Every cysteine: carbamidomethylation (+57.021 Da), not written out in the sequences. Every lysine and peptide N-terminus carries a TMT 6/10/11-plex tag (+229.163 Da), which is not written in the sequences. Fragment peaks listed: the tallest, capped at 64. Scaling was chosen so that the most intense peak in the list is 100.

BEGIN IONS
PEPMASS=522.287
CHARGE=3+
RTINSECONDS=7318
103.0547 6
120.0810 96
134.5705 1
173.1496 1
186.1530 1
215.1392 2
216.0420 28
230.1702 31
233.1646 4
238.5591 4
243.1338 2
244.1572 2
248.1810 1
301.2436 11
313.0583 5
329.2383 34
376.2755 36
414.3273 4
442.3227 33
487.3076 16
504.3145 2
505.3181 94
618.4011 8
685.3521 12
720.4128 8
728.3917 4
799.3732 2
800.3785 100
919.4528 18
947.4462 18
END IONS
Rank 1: VIY[Phospho]DFIEK 0.99
Formula: C66[13C]8H116N11[15N]2O21P
Monoisotopic mass: 1563.8355 Da
Explained intensity: 93%
Cleavages seen: 7 of 7
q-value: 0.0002
Source protein: Actin nucleation-promoting factor WASL (WASL, O00401)
Taxon: Homo sapiens
Measured neutral mass: 1563.839 Da
Residues the ladder does not order: none
Peak labels: {"800.3785": "b4", "120.0810": "immonium F", "505.3181": "y2", "376.2755": "y1", "329.2383": "b1", "442.3227": "b2", "230.1702": "tag ion", "216.0420": "immonium Y(ph)", "919.4528": "a5", "947.4462": "b5", "487.3076": "y2-18", "685.3521": "b3", "301.2436": "a1", "618.4011": "y3", "414.3273": "a2", "215.1392": "internal-IE-28", "244.1572": "y2-18(2+)", "243.1338": "internal-IE"}

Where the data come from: Organism(s): Homo sapiens. Experimental condition: material: epithelial cells; health: HER2-positive breast cancer; extract: phosphotyrosine immunoprecipitation and IMAC phosphopeptide enrichment. Proteolysis: trypsin. Fragmentation was carried out by HCD, with Q Exactive as the instrument.